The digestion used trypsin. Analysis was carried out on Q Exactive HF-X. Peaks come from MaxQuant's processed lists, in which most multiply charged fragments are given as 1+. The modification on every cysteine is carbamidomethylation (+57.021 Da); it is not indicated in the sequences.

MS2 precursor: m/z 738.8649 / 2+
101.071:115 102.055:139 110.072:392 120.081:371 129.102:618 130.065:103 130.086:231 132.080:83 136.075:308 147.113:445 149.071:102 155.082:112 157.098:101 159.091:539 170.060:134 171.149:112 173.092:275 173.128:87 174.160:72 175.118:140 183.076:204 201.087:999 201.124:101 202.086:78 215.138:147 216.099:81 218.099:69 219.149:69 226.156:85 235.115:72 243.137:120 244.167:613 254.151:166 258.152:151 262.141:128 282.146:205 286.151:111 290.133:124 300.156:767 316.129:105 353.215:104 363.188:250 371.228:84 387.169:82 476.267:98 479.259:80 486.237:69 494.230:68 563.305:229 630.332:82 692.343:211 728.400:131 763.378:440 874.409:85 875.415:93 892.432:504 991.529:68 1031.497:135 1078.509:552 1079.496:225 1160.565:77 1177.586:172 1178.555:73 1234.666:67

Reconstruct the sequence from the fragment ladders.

Converting the precursor at m/z 738.8649 (2+) to neutral mass gives 1475.715 Da.

y-ion ladder, read starting at the C-terminus, from H2O plus a proton (19.018):
y1 147.113: +128.095 = K
y3 363.188: +216.075 = possibly D + T, or E + S (order not shown)
y4 476.267: +113.079 = L/I
y5 563.305: +87.038 = S
y6 692.343: +129.038 = E
y7 763.378: +71.035 = A
y8 892.432: +129.054 = E
y9 1078.509: +186.077 = W
y10 1177.586: +99.077 = V
The gap from the last y ion to the whole peptide (MH+) is 299.14, which corresponds to a stretch of undetermined residues

b series (read from the N-terminus; start 1.007, a proton):
b2 201.087: +200.080 = possibly A + E (order not shown)
b3 300.156: +99.069 = V

Sequence with mass gaps: {200.080}VVWEAESL{216.075}K. L is written for L/I.

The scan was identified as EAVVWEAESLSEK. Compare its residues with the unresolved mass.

EA weighs 200.080, for the gap of 200.080.
SE weighs 216.075, for the gap of 216.075.
Peptide mass: 1475.714 Da (calculated).

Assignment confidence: 0.99
Fragment annotation:
b(2): 201.087
b(3): 300.156
y(1)-H2O: 129.102
y(9): 1078.509
immonium W: 159.091
y(8): 892.432
y(1): 147.113
y(7): 763.378
a(2): 173.092
y(3): 363.188
y(1)-NH3: 130.086
y(5): 563.305
y(6): 692.343
b(3)-H2O: 282.146
b(2)-H2O: 183.076
y(10): 1177.586
a(1): 102.055
int(WE): 316.129
int(SL): 201.124
y(4): 476.267
y(8)-H2O iso1: 875.415
int(SL-CO): 173.128
y(8)-H2O: 874.409
int(WEA): 387.169
y(10)-NH3: 1160.565
int(VWEA): 486.237